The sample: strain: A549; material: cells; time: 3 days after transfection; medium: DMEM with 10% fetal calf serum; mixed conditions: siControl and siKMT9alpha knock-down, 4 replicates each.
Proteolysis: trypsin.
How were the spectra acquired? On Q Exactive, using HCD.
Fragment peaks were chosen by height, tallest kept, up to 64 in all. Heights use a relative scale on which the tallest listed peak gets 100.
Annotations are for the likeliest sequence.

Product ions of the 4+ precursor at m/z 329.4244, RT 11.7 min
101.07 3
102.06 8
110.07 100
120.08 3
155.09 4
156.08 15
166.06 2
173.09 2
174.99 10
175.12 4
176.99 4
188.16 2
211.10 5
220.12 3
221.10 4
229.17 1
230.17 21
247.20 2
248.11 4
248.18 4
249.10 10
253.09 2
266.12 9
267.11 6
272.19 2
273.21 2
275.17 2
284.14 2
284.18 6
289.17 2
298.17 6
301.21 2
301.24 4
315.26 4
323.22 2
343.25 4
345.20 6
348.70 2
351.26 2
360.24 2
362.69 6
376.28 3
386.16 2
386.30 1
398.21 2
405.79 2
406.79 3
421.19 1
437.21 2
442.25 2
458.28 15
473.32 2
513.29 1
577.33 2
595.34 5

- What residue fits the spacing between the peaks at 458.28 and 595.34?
  The residue mass of histidine (H) is 137.06, which matches the gap of 137.06.

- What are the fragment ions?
  y1 +H 156.08, y2 +Q 284.14, y3 +H 421.19, y3(2+) 211.10, b1 +(+229.16)-L 343.25, b2 +D 458.28, b3 +H 595.34, b3(2+) 298.17, b4(2+) +E 362.69, b5(2+) +A 398.21, y2-18 266.12, y2-17 267.11, b3-18 577.33, b3-18(2+) 289.17, a1 315.26, int. DH 253.09, int. HEAV 437.21, imm. Q 101.07, imm. E 102.06, imm. H 110.07, whole tag 230.17

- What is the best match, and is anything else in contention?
  (+229.16)-LDHEAVHQH [high, 99%]

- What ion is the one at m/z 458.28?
  The peak at m/z 458.28 is assigned to b2, which represents the first 2 residues (LD), charge 1+.

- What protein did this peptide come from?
  Protocadherin Fat 1 (FAT1, Q14517), residues 1520 to 1528.